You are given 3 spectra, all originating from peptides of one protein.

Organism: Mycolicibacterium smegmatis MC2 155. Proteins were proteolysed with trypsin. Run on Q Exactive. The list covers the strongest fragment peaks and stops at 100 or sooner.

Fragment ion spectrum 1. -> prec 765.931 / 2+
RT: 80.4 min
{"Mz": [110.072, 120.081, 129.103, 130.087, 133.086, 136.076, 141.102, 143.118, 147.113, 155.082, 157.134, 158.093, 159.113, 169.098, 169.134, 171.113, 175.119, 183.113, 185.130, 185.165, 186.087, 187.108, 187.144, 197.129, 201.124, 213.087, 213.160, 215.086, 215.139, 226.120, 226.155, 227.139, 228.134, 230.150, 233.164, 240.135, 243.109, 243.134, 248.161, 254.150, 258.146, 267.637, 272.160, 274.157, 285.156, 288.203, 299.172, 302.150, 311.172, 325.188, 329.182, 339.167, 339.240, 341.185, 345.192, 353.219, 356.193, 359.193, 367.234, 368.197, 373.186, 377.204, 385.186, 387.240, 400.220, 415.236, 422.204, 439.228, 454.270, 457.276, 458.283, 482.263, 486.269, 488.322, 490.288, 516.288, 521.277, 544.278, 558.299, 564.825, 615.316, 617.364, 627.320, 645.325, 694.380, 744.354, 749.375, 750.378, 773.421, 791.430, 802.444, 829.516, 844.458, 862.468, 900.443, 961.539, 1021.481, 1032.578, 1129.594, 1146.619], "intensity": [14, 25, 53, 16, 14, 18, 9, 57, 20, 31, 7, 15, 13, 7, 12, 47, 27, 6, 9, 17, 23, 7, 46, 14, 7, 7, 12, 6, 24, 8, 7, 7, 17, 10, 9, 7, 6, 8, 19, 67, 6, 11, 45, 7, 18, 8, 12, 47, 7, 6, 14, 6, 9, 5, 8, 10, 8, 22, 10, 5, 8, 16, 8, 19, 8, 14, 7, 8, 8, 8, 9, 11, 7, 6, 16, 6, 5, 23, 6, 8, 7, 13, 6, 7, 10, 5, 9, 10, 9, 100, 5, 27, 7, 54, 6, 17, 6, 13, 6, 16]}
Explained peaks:
- immonium F, 120.08
- y1-H2O+, 129.10
- y1-NH3+, 130.09
- internal AP-CO, 141.10
- a2+, 143.12
- y1+, 147.11
- internal PG, 155.08
- internal NA-CO, 158.09
- internal AP, 169.10
- b2+, 171.11
- internal NA, 186.09
- internal IT-CO, 187.14
- internal IT-H2O, 197.13
- internal IT, 215.14
- internal APG, 226.12
- internal IN, 228.13
- y2-H2O+, 230.15
- internal IE, 243.13
- y2+, 248.16
- b3-H2O+, 254.15
- b3+, 272.16
- internal NAV, 285.16
- internal INA, 299.17
- internal PGF, 302.15
- internal TIN-H2O, 311.17
- internal VAPG, 325.19
- internal TIN, 329.18
- internal NAVA, 356.19
- y3-H2O+, 359.19
- b4-H2O+, 367.23
- internal APGF, 373.19
- y3+, 377.20
- internal TINA, 400.22
- internal PGFI, 415.24
- b5-NH3+, 482.26
- y4+, 490.29
- internal PGFIE, 544.28
- internal PGFIET, 645.33
- y6+, 694.38
- y7-H2O+, 773.42
- y7+, 791.43
- y8-H2O+, 844.46
- y8+, 862.47
- y9+, 961.54
- y10+, 1032.58
- y11-NH3+, 1129.59
- y11+, 1146.62
Shortlist: {"GITINAVAPGFIETK": 0.99}

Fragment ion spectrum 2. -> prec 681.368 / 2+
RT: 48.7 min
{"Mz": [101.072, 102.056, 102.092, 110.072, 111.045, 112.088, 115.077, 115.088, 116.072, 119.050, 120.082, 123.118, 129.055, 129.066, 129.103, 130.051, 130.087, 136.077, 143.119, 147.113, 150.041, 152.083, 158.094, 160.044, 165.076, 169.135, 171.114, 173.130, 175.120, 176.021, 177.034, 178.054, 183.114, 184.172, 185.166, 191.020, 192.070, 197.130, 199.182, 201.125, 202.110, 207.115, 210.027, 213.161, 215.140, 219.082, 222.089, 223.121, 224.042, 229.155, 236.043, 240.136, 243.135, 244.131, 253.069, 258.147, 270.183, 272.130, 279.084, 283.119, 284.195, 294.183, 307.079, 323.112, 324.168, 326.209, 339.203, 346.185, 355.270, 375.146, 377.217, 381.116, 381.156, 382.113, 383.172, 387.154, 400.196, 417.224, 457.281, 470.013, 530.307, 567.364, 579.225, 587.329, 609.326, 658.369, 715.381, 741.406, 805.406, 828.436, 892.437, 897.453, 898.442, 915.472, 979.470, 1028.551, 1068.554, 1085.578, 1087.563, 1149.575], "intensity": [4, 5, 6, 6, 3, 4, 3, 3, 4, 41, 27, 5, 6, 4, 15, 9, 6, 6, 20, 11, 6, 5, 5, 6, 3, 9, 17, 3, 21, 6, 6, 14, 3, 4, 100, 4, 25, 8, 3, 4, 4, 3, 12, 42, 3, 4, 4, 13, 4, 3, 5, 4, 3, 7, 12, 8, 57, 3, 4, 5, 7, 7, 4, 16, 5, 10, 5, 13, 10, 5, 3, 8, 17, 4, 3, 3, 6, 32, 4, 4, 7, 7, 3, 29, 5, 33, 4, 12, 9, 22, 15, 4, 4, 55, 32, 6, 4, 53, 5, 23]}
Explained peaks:
- immonium R-NH3, 112.09
- y1-NH3+, 158.09
- y1+, 175.12
- a2+, 185.17
- b2+, 213.16
- internal GLS-H2O, 240.14
- internal GLS, 258.15
- b3+, 270.18
- y3+, 346.19
- y4-NH3+, 400.20
- y4+, 417.22
- y5+, 530.31
- y6+, 587.33
- y7+, 658.37
- y8-CH4SO+, 741.41
- y8+, 805.41
- y9-CH4SO+, 828.44
- y9+, 892.44
- y10-CH4SO+, 915.47
- y10+, 979.47
- y11-CH4SO+, 1028.55
- y12-CH4SO+, 1085.58
- y12+, 1149.58
Shortlist: {"VIGLSSM(ox)AGIAGNR": 0.99}

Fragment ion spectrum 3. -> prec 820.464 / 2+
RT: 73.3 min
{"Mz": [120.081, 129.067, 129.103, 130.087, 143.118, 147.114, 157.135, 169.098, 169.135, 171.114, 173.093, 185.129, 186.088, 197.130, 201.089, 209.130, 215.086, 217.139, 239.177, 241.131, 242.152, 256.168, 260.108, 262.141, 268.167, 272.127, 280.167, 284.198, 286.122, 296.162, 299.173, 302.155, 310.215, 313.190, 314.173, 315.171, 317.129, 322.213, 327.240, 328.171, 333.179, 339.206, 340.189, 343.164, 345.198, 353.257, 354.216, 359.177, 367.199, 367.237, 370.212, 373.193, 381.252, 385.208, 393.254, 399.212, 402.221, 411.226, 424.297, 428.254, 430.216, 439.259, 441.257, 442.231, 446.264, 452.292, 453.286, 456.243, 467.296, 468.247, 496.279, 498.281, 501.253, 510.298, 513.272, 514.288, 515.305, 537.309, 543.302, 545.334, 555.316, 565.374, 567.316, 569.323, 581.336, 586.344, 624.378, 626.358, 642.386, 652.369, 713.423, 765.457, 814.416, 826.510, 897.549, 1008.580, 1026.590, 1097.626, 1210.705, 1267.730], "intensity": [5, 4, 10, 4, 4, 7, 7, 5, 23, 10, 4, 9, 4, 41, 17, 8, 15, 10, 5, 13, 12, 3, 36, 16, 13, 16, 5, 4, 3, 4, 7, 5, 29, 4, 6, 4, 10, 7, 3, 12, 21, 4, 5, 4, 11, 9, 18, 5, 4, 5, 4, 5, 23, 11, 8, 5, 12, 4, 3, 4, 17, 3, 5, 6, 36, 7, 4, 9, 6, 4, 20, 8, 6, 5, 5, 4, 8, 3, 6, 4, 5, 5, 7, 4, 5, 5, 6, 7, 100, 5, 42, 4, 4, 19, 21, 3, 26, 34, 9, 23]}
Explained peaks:
- b2+, 129.07
- y1-H2O+, 129.10
- y1-NH3+, 130.09
- internal IG-CO, 143.12
- y1+, 147.11
- internal LA-CO, 157.14
- internal AP, 169.10
- internal PV-CO, 169.14
- internal IG, 171.11
- internal AE-CO, 173.09
- internal LA, 185.13
- internal PV, 197.13
- internal AE, 201.09
- internal GLA, 242.15
- internal ALA, 256.17
- b3+, 260.11
- y2+, 262.14
- internal APV, 268.17
- internal AEA, 272.13
- internal IGL, 284.20
- internal LAE-H2O, 296.16
- internal GMI, 302.16
- internal PVL, 310.22
- internal LAE, 314.17
- y3-H2O+, 315.17
- y3+, 333.18
- a4+, 345.20
- internal GMIG, 359.18
- b4+, 373.19
- internal LAPV, 381.25
- internal LAEA, 385.21
- a5+, 402.22
- y4-H2O+, 428.25
- b5+, 430.22
- y4+, 446.26
- internal PVLAD, 496.28
- a6+, 515.31
- b6+, 543.30
- y5+, 545.33
- y6-H2O+, 624.38
- y6+, 642.39
- y7+, 713.42
- b9+, 814.42
- y8+, 826.51
- y9+, 897.55
- y10-H2O+, 1008.58
- y10+, 1026.59
- y11+, 1097.63
- y12+, 1210.71
- y13+, 1267.73
Shortlist: {"AGMIGLAEALAPVLADK": 0.99}

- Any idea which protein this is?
  3-oxoacyl-acyl-carrier protein reductase FabG4 (fabG4, I7G1P3).

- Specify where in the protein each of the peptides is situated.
  VIGLSSMAGIAGNR (338-351), AGMIGLAEALAPVLADK (361-377), GITINAVAPGFIETK (378-392).

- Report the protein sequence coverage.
  Sequence coverage is 10% (46 of 450 residues).